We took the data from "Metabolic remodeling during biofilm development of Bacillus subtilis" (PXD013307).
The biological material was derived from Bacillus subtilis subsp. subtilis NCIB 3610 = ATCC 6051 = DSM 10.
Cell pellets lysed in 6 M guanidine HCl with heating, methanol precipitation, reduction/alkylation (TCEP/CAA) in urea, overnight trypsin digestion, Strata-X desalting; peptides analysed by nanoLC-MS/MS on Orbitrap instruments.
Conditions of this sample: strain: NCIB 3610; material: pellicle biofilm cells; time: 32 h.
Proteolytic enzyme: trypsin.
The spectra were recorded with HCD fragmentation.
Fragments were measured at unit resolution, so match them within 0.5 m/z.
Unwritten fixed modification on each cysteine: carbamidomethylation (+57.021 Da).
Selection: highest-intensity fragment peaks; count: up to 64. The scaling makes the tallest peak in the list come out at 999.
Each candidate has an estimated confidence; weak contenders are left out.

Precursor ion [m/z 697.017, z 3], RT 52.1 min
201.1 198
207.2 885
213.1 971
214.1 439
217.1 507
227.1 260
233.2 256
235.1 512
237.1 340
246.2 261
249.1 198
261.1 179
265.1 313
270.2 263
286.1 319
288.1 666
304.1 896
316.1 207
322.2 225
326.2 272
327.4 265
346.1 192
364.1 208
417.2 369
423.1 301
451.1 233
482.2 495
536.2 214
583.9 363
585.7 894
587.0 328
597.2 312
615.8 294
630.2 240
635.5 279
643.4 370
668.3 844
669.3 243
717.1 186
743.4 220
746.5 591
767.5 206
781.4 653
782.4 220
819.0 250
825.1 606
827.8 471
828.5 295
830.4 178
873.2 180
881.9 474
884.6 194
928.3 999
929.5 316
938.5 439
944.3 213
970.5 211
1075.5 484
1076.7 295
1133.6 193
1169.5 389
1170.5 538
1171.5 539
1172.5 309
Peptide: FSSIYTGEEFFLADHVVK (confidence 0.99)
Modifications: none
Chemical formula: C99H141N21O29
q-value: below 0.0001
Taxon: Bacillus subtilis
Order not fixed by the main ion series: F1-S2, T6-E9, V17-K18
Ion assignments: 235.1 b2, 246.2 y2, 304.1 b3-H2O, 322.2 b3, 482.2 y4, 597.2 y5, 668.3 y6, 669.3 y6 M+1, 746.5 y13^2, 781.4 y7, 782.4 y7 M+1, 819.0 y14-H2O^2, 827.8 y14^2, 873.2 b15^2, 884.6 y15^2, 928.3 y8 or y16^2, 1075.5 y9